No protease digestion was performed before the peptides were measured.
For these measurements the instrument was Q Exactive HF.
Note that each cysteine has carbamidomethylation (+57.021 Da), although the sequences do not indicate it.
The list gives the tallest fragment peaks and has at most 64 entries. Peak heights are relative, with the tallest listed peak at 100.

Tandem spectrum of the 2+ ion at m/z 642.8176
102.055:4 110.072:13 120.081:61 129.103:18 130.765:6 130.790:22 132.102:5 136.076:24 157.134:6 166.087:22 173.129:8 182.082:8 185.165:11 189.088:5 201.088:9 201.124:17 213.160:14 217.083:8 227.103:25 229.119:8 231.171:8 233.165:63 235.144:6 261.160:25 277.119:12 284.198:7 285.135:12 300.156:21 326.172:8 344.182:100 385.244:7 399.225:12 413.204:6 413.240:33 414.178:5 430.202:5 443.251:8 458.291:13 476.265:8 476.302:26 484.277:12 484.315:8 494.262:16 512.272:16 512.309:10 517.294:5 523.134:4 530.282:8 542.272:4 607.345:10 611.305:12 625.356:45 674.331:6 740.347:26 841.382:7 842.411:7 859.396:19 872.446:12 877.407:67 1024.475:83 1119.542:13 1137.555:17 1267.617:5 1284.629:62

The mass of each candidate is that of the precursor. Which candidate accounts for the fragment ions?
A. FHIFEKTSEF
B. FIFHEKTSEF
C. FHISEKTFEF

B

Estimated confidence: very high
Fragment ions:
166.087: y1
611.305: y5
740.347: y6
877.407: y7
1024.475: y8
1137.555: y9
261.160: b2
674.331: b5
1119.542: b9
277.119: y2-H2O
859.396: y7-H2O
430.202: y7-H2O++
233.165: a2
1284.629: parent
414.178: int. FHE
542.272: int. FHEK
102.055: E immonium
110.072: H immonium
120.081: F immonium